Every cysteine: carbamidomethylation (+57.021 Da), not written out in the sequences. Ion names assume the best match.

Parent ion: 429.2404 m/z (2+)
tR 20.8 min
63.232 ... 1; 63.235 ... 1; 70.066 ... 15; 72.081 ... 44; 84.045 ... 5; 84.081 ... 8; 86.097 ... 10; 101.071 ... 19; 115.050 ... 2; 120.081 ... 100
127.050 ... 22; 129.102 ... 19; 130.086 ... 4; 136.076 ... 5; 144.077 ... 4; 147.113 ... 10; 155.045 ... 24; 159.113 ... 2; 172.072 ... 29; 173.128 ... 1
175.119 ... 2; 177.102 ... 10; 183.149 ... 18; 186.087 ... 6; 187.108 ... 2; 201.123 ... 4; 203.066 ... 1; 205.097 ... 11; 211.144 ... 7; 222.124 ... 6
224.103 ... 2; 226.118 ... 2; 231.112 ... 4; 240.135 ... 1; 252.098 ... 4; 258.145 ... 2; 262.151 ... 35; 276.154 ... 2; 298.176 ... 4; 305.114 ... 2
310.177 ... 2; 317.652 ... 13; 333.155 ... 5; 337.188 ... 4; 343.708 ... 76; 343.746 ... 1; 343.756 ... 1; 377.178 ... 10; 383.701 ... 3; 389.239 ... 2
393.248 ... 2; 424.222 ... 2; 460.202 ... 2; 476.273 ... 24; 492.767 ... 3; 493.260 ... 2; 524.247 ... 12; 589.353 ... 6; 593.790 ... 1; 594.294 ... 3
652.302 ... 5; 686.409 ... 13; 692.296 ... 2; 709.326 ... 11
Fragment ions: 147.113 y1+, 276.154 y2+, 389.239 y3+, 476.273 y4+, 589.353 y5+, 686.409 y6+, 343.708 y6++, 172.072 b2+, 129.102 y1-H2O+, 130.086 y1-NH3+, 258.145 y2-H2O+, 155.045 b2-NH3+, 252.098 b3-NH3+, 144.077 a2+, 298.176 internal PIS, 70.066 P immonium, 84.045 E-H2O immonium, 84.081 K-NH3 immonium, 86.097 L/I immonium
Hits:
* GNPISLEK | 99%
PTMs: none
Formula: C37H64N10O13
Precursor mass error: +0.9 ppm
Explained intensity: 40%
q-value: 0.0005
Protein: Glutathione peroxidase (PSYICH_LOCUS2376, A0A9P0CMV6)
Protein positions: 69-76
Organism: Psylliodes chrysocephalus
Neutral mass: 856.466 Da
Residues whose order the peaks leave open: G1-N2
Another precursor seems to contribute: FGQFDSR (2+, m/z 428.70): 175.119 y1+, 205.097 b2+, 262.151 y2+, 333.155 b3+, 377.178 y3+, 524.247 y4+, 652.302 y5+, 709.326 y6+

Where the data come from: Organism: Psylliodes chrysocephalus. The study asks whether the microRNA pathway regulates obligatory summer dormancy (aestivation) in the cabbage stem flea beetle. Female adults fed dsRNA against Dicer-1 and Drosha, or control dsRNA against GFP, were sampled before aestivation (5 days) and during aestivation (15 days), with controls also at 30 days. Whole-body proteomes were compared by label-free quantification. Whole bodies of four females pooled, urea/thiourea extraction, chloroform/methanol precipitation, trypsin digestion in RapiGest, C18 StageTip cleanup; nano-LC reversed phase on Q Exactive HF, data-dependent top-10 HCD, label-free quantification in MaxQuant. Sample conditions: material: whole body, adult females (pool of 4). Peptides were produced with trypsin as the protease. Fragment ions were generated by HCD.